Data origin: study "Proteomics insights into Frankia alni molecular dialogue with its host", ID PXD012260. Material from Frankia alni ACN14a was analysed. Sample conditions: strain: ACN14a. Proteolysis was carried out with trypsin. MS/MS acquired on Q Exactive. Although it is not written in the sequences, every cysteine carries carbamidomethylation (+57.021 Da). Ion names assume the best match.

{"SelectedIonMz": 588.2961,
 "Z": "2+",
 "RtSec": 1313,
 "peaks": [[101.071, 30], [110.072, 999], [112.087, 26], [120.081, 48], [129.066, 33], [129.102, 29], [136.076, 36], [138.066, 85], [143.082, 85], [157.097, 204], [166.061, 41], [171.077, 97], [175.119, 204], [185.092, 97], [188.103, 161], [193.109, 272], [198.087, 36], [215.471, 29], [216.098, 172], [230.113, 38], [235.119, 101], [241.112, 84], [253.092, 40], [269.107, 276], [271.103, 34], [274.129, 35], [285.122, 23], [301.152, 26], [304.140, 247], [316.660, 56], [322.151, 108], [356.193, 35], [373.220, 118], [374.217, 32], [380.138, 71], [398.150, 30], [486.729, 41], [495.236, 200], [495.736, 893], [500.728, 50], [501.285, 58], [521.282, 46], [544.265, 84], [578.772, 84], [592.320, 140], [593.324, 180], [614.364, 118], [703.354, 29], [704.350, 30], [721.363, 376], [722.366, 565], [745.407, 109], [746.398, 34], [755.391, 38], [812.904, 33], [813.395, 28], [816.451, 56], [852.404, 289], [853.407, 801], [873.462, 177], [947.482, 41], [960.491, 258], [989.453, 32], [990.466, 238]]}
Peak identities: 175.119 y1 +R, 373.220 y3 +PT, 501.285 y4 +Q, 614.364 y5 +I, 745.407 y6 +M, 816.451 y7 +A, 873.462 y8 +G, 960.491 y9 +S, 216.098 b2 +NT, 356.193 y3-NH3, 198.087 b2-H2O, 285.122 b3-H2O, 188.103 a2, 101.071 imm(Q), 112.087 imm(R-NH3)
Possible peptides:
1. NTSGAMIQPTR, 0.99
Formula: C47H82N16O17S | Explained intensity: 17% | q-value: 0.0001 | Taxon: Frankia alni
Probably mixed in: SPHMEAFQAR/2 at m/z 587.28, with 185.092 b2, 322.151 b3, 374.217 y3, 521.282 y4, 592.320 y5, 721.363 y6, 852.404 y7